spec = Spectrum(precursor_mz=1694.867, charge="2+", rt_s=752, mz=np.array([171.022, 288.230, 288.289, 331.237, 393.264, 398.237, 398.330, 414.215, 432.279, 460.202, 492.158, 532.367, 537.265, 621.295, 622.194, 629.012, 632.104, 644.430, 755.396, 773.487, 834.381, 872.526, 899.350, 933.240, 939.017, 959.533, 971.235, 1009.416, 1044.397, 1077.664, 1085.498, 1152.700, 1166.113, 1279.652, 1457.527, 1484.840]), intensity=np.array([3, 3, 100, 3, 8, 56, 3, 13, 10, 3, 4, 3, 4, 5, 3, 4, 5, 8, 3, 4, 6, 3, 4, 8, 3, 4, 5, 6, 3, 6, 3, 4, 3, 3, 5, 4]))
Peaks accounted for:
  331.237 y3
  432.279 y4
  621.295 b6
  644.430 y6
  1484.840 y14
Potential peptides:
1) YGIDATNVGDEGGFAPNILNANEALDLLVTAIK (60%)
2) none of these (40%)
Observed mass: 3387.719 Da

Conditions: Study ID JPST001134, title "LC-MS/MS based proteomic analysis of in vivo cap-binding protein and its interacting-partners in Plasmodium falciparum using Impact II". Native P. falciparum 3D7 protein extract applied to m7GTP agarose (control: GTP agarose) beads, eluted with m7GTP; eluted proteins digested and analysed by LC-MS/MS on a Bruker impact II QTOF. Experimental condition: organism: Plasmodium falciparum; strain: 3D7. Enzymatic digestion was performed using trypsin. Analysis was carried out on impact II.